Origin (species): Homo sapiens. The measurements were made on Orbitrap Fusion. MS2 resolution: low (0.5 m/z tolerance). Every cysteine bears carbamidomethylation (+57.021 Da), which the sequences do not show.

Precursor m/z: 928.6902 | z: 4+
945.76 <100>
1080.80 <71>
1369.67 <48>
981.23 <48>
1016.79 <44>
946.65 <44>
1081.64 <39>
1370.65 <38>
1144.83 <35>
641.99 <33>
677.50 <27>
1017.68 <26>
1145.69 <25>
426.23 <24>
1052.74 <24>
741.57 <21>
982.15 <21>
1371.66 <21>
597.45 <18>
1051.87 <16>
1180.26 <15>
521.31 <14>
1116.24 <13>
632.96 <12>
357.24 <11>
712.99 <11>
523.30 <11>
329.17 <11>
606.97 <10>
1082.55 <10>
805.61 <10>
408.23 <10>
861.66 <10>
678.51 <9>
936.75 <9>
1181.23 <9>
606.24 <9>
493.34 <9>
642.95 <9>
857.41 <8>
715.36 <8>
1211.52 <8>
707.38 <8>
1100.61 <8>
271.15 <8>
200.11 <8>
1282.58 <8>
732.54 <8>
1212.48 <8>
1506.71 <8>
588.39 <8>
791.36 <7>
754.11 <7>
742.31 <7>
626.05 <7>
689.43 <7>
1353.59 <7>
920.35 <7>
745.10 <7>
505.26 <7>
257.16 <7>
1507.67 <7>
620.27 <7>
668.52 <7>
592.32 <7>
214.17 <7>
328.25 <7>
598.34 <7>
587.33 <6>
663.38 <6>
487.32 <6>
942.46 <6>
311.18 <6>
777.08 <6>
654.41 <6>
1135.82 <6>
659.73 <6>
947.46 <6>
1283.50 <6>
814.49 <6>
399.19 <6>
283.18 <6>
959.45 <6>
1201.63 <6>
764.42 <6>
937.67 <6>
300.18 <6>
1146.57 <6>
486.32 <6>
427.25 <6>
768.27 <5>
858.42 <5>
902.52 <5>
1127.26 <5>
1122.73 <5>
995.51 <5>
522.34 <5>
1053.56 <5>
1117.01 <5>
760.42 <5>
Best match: SSGPPPPSGSSGSEAAAGAGAAAPASQHPATGTGAVQTEAMK(+8.01), 0.99
Mods: a heavy SILAC label on K42
Precursor mass error: -0.1 ppm
Share of listed intensity explained: 58%
Backbone bonds with an ion: 28 of 41
Species: Homo sapiens
Residues the ladder does not order: S1-P4, S10-G12, S13-E14, P24-A25, S26-Q27, P29-A30, G32-T33, G34-A35, A40-K42
Annotation: y19^2 = 945.76; y23^2 = 1080.80; y14 = 1369.67; y20^2 = 981.23; y21^2 = 1016.79; y14 isotope = 1370.65; y25^2 = 1144.83; b15^2 = 641.99; b16^2 = 677.50; b5 = 426.23; b18^2 = 741.57; y22^2 = 1051.87; y26^2 or y40^3 = 1180.26; y24^2 = 1116.24; y3 = 357.24; b17^2 = 712.99; b6 = 523.30; b4 = 329.17; b20^2 = 805.61; y17^2 = 861.66; b14^2 = 606.24; y6 = 715.36; b14 = 1211.52; b8 = 707.38; y11 = 1100.61; b15 = 1282.58; b14 isotope = 1212.48; y15 = 1506.71; b8-H2O = 689.43; b16 = 1353.59; b11-H2O = 920.35; b6-H2O = 505.26; y15 isotope = 1507.67; b7 = 620.27; y5 = 587.33; y9 = 942.46; b4-H2O = 311.18; b15 isotope = 1283.50; y7 = 814.49; y12 = 1201.63; b9 = 764.42; y4 = 486.32; b5 isotope = 427.25; b12 = 995.51